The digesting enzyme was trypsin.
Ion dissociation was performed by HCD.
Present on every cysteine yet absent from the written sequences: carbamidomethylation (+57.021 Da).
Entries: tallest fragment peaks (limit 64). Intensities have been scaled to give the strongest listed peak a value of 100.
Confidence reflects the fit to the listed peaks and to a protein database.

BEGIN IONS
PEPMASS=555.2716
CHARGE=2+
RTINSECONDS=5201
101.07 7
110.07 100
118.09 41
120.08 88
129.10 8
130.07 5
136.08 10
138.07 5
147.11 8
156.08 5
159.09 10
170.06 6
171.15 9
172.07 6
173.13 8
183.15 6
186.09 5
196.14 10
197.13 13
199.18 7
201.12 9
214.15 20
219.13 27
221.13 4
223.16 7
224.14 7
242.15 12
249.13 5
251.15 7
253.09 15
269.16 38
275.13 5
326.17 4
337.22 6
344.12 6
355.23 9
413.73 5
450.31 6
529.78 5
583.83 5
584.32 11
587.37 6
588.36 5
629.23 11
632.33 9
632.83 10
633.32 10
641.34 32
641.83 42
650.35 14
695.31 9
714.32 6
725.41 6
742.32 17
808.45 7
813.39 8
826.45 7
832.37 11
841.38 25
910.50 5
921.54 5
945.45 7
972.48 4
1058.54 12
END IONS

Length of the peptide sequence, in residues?
Number of residues: 10.

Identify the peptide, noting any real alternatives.
HDGGFDLVHI
Probability correct: 0.98

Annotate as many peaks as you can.
Imm-H 110.07, Imm-F 120.08, y2-H2O 251.15, b2 253.09, y2 269.16, b6 629.23, a7 714.32, b7 742.32, a8 813.39, b8 841.38, y9 972.48